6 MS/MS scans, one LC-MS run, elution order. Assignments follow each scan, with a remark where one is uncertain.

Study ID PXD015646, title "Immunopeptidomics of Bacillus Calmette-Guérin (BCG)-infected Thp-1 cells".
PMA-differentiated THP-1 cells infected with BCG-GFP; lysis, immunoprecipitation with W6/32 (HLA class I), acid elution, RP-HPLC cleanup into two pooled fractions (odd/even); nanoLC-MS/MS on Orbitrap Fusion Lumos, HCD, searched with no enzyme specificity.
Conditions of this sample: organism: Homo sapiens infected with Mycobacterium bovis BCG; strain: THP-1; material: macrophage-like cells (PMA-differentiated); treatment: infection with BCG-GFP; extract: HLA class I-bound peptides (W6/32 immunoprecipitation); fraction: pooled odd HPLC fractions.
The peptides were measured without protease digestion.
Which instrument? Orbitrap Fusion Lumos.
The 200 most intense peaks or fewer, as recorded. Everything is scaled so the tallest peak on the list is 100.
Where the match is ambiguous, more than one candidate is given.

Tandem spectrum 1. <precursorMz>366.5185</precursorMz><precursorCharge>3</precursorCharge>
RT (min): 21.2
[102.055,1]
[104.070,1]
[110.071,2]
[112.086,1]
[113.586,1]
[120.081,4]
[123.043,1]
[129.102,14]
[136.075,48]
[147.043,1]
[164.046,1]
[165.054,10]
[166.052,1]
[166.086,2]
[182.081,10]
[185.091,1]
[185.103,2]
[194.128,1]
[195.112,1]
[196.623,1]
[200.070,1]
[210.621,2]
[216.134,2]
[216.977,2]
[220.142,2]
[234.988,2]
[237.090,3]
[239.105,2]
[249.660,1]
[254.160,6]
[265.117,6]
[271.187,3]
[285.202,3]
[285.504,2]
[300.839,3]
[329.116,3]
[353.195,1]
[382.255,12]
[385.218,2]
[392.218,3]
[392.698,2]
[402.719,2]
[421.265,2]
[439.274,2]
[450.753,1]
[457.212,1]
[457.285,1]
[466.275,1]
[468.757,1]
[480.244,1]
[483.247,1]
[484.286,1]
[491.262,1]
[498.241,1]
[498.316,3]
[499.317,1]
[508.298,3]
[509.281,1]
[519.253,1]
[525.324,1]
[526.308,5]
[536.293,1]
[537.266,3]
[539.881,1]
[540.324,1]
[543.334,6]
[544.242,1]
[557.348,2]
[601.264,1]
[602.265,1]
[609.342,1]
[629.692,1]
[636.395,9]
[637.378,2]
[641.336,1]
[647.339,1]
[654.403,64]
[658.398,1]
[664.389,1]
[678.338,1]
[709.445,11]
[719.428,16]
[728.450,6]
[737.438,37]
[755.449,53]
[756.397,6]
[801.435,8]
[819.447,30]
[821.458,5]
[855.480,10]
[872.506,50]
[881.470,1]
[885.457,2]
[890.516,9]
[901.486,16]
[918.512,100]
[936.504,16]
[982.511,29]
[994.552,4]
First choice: DPRKGSKM[Oxidation]Y
Confidence: 90%
Modifications: oxidation on M8
Intensity explained: 31%
Bond coverage: 7 of 8
Protein match: Sorting nexin-9 (SNX9, Q9Y5X1)
Annotation: 112.09 = imm R-NH3; 136.08 = imm Y; 182.08 = y1; 185.09 = a2; 265.12 = y2-CH4SO; 329.12 = y2; 385.22 = b7++; 457.21 = y3; 480.24 = y4-CH4SO; 483.25 = y8-NH3++; 536.29 = b5-H2O; 537.27 = y5-CH4SO; 544.24 = y4; 601.26 = y5; 602.27 = y5 isotope; 641.34 = b6; 821.46 = y7-CH4SO; 885.46 = y7; 918.51 = y8-CH4SO; 982.51 = y8

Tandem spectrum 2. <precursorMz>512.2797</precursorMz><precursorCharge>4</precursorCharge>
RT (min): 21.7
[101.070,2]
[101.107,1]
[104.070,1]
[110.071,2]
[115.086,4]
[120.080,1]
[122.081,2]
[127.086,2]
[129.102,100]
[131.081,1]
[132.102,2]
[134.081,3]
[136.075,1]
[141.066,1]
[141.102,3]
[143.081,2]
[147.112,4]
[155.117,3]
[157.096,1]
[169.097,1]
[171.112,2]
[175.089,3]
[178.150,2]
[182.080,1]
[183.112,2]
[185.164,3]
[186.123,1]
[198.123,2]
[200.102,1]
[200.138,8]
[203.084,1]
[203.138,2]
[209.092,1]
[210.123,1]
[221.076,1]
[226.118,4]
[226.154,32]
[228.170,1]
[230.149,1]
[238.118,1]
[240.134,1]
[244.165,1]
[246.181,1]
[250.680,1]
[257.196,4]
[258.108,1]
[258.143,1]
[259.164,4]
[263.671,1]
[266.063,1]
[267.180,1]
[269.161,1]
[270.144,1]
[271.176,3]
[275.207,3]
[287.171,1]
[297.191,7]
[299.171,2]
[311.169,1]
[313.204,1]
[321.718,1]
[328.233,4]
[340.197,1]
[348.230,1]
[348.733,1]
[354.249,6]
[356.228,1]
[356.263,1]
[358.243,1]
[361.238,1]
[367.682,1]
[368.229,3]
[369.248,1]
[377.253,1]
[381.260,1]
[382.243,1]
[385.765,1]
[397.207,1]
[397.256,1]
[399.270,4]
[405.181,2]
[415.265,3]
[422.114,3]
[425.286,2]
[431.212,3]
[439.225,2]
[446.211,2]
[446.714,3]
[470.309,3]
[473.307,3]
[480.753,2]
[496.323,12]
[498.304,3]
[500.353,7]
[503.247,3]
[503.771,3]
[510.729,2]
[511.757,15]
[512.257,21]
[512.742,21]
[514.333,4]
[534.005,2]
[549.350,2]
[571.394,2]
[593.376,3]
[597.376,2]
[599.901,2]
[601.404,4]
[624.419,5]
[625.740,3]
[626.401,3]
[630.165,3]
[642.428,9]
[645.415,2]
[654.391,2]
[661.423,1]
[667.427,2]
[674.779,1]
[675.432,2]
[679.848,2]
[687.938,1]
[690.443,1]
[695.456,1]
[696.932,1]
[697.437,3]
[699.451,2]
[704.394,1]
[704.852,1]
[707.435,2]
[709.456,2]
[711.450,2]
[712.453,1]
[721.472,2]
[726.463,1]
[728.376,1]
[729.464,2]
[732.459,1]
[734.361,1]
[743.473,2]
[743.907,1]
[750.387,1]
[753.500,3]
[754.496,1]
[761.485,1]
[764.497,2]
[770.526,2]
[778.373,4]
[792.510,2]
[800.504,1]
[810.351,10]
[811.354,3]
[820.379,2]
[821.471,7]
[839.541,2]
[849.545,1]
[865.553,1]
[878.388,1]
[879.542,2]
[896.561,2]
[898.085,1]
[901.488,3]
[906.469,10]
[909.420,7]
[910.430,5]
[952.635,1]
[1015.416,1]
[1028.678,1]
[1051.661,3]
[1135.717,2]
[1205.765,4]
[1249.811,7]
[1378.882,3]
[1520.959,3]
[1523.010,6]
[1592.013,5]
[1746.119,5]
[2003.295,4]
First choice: none found

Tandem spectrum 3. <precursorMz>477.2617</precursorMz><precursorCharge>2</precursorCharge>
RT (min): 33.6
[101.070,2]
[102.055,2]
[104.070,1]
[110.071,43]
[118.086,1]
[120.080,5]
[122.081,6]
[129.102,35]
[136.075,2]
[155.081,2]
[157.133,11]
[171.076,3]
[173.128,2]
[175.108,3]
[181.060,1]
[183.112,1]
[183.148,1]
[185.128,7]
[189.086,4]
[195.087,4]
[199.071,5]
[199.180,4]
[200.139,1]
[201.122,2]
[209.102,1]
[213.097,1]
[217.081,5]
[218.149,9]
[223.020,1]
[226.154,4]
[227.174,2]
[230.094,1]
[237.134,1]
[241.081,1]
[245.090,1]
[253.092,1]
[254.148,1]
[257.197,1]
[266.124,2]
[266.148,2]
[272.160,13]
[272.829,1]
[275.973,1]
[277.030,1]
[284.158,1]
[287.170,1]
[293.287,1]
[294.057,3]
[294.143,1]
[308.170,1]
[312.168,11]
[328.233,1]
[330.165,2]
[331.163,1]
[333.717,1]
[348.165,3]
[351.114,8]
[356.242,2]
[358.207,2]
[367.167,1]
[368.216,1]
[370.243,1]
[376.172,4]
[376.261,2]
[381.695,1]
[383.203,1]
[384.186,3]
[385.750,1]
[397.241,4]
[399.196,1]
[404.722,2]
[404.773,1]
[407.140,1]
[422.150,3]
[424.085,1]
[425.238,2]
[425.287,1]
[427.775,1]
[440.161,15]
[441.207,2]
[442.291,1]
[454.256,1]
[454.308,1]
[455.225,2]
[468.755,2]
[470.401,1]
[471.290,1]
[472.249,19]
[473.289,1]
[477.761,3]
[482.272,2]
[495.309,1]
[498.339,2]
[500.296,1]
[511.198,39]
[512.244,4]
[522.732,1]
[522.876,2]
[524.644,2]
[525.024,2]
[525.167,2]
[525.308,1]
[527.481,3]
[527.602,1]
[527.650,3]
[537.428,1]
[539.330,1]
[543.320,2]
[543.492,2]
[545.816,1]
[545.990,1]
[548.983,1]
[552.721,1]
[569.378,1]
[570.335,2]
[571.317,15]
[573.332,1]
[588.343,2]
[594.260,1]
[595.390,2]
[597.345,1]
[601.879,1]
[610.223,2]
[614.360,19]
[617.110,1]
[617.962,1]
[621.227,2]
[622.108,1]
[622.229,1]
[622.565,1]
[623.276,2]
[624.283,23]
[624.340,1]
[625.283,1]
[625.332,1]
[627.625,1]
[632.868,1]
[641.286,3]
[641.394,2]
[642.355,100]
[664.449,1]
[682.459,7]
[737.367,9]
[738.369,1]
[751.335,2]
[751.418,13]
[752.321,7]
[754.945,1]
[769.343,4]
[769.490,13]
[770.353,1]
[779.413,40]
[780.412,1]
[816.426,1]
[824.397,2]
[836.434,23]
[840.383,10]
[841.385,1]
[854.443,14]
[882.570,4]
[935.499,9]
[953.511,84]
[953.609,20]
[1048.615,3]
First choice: RLSDVAHGV
Confidence: 98%
Modifications: none
Intensity explained: 45%
Bond coverage: 5 of 8
Protein match: Plexin-D1 (PLXND1, Q9Y4D7)
Annotation: 110.07 = imm H; 118.09 = y1; 175.11 = y2; 266.12 = int AHG; 308.17 = int VAH; 312.17 = y3; 381.70 = b7-NH3++; 383.20 = y4; 455.23 = b4-NH3; 472.25 = b4; 482.27 = y5; 543.32 = a5; 571.32 = b5; 614.36 = a6; 624.34 = b6-H2O; 625.33 = b6-NH3; 642.36 = b6; 751.42 = a7; 779.41 = b7; 780.41 = b7 isotope; 836.43 = b8; 953.51 = prec

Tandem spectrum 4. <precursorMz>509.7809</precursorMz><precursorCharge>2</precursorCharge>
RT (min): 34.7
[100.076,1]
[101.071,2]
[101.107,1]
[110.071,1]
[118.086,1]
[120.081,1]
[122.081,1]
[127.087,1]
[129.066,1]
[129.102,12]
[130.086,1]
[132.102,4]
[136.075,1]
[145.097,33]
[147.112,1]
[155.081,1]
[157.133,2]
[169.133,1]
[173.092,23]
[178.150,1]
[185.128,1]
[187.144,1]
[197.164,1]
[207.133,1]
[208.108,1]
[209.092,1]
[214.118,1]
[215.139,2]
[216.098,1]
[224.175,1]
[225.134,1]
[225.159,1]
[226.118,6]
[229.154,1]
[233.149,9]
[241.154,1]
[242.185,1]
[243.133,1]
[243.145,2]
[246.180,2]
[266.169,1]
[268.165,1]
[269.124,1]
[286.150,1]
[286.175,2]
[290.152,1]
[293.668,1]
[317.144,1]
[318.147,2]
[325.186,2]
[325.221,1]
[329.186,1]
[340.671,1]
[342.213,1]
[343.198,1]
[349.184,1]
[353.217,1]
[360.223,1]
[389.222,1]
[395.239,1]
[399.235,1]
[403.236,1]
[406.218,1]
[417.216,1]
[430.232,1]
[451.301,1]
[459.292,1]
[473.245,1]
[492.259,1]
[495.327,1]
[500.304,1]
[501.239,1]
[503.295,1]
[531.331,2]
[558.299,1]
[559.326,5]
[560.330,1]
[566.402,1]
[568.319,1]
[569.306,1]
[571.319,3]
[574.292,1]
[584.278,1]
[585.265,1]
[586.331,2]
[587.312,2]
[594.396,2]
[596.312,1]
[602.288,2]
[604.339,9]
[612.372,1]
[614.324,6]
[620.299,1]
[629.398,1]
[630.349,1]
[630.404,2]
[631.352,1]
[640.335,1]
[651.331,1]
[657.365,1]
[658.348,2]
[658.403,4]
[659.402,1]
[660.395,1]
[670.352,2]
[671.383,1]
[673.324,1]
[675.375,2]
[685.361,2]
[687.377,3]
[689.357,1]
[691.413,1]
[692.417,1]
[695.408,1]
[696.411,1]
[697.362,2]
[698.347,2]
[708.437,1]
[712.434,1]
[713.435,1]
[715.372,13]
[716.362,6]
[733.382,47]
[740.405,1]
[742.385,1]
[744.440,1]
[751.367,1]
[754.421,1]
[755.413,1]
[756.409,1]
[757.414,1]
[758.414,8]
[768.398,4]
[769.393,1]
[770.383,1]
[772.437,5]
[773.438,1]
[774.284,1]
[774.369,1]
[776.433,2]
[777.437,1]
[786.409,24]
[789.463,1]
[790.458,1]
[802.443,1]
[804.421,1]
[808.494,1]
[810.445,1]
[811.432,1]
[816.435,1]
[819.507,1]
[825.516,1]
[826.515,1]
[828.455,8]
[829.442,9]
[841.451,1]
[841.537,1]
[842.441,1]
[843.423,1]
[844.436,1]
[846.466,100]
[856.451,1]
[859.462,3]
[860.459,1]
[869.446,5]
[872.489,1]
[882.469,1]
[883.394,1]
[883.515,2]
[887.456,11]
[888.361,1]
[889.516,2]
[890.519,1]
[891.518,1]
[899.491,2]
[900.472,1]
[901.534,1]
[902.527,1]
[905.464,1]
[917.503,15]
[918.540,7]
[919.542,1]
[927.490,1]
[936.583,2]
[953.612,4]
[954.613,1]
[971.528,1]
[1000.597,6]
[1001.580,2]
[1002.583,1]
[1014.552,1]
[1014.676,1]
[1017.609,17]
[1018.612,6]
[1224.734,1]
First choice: TAIERSQTL
Confidence: 99%
Modifications: none
Intensity explained: 67%
Bond coverage: 8 of 8
Protein match: Protein FAM114A2 (FAM114A2, Q9NRY5)
Annotation: 101.07 = imm Q; 132.10 = y1; 145.10 = a2; 155.08 = b2-H2O; 157.13 = int AI-CO; 173.09 = b2; 185.13 = int AI; 215.14 = y2-H2O; 216.10 = int SQ; 233.15 = y2; 243.13 = int IE; 268.17 = b3-H2O; 286.15 = int ER; 286.18 = b3; 293.67 = y5-H2O++; 317.14 = int SQT; 343.20 = y3-H2O; 399.24 = int IER; 430.23 = y4-H2O; 473.25 = int RSQT; 501.24 = int ERSQ; 571.32 = b5; 586.33 = y5-H2O; 587.31 = y5-NH3; 604.34 = y5; 640.34 = b6-H2O; 658.35 = b6; 715.37 = y6-H2O; 716.36 = y6-NH3; 733.38 = y6; 758.41 = a7; 768.40 = b7-H2O; 786.41 = b7; 828.46 = y7-H2O; 829.44 = y7-NH3; 846.47 = y7; 859.46 = a8; 860.46 = a8 isotope; 869.45 = b8-H2O; 887.46 = b8; 899.49 = y8-H2O; 900.47 = y8-NH3; 917.50 = y8

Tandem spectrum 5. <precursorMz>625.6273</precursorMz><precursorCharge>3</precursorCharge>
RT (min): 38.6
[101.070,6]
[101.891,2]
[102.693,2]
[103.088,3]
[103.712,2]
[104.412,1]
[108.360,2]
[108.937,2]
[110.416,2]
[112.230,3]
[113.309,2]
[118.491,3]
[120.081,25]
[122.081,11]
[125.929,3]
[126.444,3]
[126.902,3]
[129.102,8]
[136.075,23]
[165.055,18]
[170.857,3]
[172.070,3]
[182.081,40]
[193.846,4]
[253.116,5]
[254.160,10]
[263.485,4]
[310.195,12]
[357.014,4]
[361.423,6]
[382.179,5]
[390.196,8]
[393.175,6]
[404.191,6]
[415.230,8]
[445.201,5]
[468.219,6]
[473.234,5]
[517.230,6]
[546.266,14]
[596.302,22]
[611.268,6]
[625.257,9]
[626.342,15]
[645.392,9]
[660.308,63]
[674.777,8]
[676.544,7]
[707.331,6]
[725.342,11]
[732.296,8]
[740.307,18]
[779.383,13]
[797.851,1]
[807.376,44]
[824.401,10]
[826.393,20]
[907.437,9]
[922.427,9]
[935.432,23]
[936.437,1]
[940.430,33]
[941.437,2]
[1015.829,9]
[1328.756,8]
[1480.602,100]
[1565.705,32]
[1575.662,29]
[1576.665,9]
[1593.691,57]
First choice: RPYENFQNTEGKGTAY
Confidence: 99%
Modifications: none
Intensity explained: 45%
Bond coverage: 10 of 15
Protein match: Receptor-interacting serine/threonine-protein kinase 1 (RIPK1, Q13546)
Annotation: 101.07 = imm Q; 120.08 = imm F; 136.08 = imm Y; 182.08 = y1; 253.12 = y2; 254.16 = b2; 393.18 = y4-H2O; 404.19 = b6++; 468.22 = b7++; 546.27 = b4; 596.30 = y6; 660.31 = b5; 707.33 = y7-H2O; 725.34 = y7; 779.38 = a6; 807.38 = b6; 826.39 = y8; 907.44 = a7; 922.43 = y9-H2O; 935.43 = b7; 936.44 = b7 isotope; 940.43 = y9; 941.44 = y9 isotope

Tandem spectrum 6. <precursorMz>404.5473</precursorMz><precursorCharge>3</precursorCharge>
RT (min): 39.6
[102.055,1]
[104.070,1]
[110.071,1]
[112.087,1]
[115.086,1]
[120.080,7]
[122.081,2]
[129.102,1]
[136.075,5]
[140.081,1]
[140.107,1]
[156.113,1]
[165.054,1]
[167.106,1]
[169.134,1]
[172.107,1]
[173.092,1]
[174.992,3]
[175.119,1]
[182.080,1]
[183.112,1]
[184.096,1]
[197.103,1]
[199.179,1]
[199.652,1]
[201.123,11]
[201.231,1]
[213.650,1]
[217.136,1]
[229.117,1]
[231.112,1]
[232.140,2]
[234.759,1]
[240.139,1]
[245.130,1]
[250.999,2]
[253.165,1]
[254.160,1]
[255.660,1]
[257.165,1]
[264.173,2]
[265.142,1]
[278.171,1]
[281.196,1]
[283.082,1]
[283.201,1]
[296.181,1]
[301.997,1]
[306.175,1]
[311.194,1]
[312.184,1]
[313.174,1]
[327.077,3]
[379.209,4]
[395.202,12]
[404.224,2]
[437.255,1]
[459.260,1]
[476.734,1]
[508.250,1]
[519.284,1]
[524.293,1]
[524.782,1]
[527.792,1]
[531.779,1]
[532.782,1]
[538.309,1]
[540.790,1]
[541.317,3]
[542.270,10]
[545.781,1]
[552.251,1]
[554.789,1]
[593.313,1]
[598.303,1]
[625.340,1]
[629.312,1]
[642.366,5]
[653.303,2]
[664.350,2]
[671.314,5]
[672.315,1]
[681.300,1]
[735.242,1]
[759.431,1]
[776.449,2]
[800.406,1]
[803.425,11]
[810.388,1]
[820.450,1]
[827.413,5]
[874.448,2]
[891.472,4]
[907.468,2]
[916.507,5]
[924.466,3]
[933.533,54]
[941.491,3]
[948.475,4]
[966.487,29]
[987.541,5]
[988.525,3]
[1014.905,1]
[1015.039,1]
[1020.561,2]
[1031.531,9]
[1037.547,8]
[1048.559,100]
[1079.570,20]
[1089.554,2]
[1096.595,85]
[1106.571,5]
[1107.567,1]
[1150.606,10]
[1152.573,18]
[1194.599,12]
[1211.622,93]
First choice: DLRREFGRY
Confidence: 99%
Modifications: none
Intensity explained: 46%
Bond coverage: 8 of 8
Annotation: 102.06 = imm E; 112.09 = imm R-NH3; 120.08 = imm F; 136.08 = imm Y; 182.08 = y1; 201.12 = a2; 229.12 = b2; 395.20 = y3; 524.29 = b4-NH3; 541.32 = b4; 542.27 = y4; 653.30 = y5-H2O; 671.31 = y5; 672.32 = y5 isotope; 800.41 = b6-NH3; 810.39 = y6-NH3; 827.41 = y6; 874.45 = b7; 966.49 = y7-NH3; 1079.57 = y8-NH3; 1096.60 = y8; 1211.62 = prec